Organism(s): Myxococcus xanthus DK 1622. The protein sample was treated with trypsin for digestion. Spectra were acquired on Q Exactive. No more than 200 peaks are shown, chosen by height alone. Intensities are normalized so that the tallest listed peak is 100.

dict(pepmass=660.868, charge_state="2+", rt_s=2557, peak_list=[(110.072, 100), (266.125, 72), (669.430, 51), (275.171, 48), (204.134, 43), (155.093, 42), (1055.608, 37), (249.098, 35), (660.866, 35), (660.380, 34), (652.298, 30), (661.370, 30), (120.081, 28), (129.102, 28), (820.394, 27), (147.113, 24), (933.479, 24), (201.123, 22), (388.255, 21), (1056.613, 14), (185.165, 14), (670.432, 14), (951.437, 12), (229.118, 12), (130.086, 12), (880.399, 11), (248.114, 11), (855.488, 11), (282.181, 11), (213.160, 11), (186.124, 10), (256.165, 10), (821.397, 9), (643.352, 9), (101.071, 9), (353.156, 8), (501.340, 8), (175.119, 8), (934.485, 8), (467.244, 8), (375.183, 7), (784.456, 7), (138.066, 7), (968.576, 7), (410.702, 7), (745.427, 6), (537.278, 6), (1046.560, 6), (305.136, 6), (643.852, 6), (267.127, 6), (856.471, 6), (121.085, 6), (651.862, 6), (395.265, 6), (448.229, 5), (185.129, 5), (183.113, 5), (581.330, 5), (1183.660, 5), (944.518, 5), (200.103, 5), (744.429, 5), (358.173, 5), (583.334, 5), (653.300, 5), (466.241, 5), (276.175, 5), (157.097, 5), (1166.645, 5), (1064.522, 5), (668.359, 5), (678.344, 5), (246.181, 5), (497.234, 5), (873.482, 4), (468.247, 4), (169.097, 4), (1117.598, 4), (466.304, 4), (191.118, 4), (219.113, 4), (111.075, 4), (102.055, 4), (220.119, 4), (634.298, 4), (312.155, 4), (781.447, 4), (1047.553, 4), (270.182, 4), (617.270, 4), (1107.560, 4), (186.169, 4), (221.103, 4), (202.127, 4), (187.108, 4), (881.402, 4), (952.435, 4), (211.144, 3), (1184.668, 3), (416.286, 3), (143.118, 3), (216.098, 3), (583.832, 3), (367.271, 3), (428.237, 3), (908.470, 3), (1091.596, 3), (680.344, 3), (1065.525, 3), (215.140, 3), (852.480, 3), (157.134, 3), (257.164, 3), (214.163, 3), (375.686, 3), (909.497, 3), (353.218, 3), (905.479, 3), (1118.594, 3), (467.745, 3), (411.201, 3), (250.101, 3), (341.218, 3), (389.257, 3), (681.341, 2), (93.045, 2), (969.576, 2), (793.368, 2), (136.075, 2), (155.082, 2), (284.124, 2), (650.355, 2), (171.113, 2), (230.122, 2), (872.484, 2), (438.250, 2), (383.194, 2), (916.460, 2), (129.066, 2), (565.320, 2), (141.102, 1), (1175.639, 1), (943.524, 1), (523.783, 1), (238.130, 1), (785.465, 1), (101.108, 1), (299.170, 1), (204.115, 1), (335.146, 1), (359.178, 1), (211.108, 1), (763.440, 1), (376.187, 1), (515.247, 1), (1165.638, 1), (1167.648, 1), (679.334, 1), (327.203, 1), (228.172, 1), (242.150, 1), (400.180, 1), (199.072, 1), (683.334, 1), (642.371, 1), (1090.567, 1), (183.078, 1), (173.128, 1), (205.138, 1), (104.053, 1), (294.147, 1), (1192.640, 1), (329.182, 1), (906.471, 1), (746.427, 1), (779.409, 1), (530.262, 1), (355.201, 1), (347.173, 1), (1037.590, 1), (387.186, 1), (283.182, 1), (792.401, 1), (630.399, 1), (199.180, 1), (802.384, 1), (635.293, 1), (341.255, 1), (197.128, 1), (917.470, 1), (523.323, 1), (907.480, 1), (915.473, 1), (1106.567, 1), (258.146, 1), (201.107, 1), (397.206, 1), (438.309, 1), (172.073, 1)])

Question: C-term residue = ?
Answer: That is lysine (K).

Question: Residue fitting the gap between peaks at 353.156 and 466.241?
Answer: Observed 113.085, residue mass 113.084, matched to leucine or isoleucine (L/I).

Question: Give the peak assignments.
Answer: 110.072 Imm-H; 266.125 b2; 669.430 y7; 275.171 y3; 204.134 y2; 1055.608 y11; 249.098 b2-17; 660.866 parent^2; 652.298 b6; 661.370 parent^2 iso1; 129.102 y1-18; 820.394 b8; 147.113 y1; 933.479 b9; 201.123 int(SL); 388.255 y4; 1056.613 y11 iso1; 670.432 y7 iso1; 130.086 y1-17; 248.114 b2-18; 855.488 y9; 282.181 int(PAL); 186.124 y2-18; 821.397 b8 iso1; 101.071 Imm-Q; 353.156 b3; 501.340 y5; 934.485 b9 iso1; 467.244 b9^2; 375.183 b7^2; 784.456 y8; 968.576 y10; 410.702 b8^2; 537.278 b5; 1046.560 b10; 267.127 b2 iso1; 651.862 parent-18^2; 395.265 int(PALL); 448.229 b4-18; 185.129 int(LA); 183.113 int(SL-18); 1183.660 y12; 583.334 y12-18^2; 653.300 b6 iso1; 466.241 b4; 276.175 y3 iso1; 1166.645 y12-17; 169.097 int(PA); 1117.598 b11; 466.304 int(PALLA); 111.075 Imm-H iso1; 634.298 b6-18; 202.127 int(SL) iso1; 187.108 y2-17; 1184.668 y12 iso1; 216.098 int(QS); 583.832 y12-18^2 iso1; 157.134 int(LA-28); 375.686 b7^2 iso1; 905.479 a9; 1118.594 b11 iso1; 467.745 b9^2 iso1; 411.201 b8^2 iso1; 250.101 b2-17 iso1; 389.257 y4 iso1; 969.576 y10 iso1; 284.124 int(ADP); 916.460 b9-17; 129.066 int(AG); 141.102 int(PA-28); 523.783 b10^2; 238.130 a2; 785.465 y8 iso1; 101.108 Imm-K; 335.146 b3-18; 376.187 b7^2 iso2; 1167.648 y12-17 iso1; 242.150 int(LAG); 173.128 int(SL-28); 205.138 y2 iso1; 329.182 int(QSL); 1037.590 y11-18; 387.186 int(SLAD); 283.182 int(PAL) iso1; 792.401 a8; 802.384 b8-18; 917.470 b9-17 iso1; 523.323 int(PALLAG); 915.473 b9-18; 258.146 y3-17; 397.206 int(LADP)

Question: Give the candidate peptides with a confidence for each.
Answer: {"HQSLADPALLAGK": "99%"}

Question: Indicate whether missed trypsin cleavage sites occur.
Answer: No missed cleavages.

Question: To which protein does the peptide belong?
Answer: Dipeptidyl-peptidase (MXAN_0870, Q1DDZ2), residues 315 to 327.

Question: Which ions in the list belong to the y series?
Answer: y1, y2, y3, y4, y5, y7, y8, y9, y10, y11 and y12.